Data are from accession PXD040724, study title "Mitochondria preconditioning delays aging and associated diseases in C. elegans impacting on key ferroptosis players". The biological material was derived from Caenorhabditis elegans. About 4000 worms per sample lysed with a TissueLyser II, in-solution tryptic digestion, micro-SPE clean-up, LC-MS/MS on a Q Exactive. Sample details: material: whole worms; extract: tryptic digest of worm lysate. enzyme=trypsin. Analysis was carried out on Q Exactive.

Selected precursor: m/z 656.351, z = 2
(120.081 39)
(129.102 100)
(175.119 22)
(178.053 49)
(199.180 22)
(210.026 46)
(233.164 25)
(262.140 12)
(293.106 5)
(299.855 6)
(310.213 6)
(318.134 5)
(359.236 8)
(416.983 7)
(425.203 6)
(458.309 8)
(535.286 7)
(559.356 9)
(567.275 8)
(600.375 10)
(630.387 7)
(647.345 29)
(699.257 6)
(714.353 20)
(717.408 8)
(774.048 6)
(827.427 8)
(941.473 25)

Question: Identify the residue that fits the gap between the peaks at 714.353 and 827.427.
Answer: gap=113.074; residue=leucine or isoleucine (L/I); residue mass=113.084

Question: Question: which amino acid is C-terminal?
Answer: K = lysine.

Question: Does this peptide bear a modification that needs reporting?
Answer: The answer is no.

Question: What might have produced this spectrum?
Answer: ELKNIFAAYDK [99%]

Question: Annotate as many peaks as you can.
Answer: y2 262.140, y3 425.203, y5 567.275, y6 714.353, y7 827.427, y8 941.473, y9^2+ 535.286, y1-18 129.102, p-18^2+ 647.345, imm. F 120.081

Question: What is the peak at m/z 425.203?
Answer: The ion at m/z 425.203 is y3, corresponding to the last 3 residues (YDK), charge 1+.

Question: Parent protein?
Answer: Small ribosomal subunit protein uS9 (rps-16, Q22054), residues 105 to 115.

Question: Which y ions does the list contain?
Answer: y2, y3, y5, y6, y7, y8 and y9.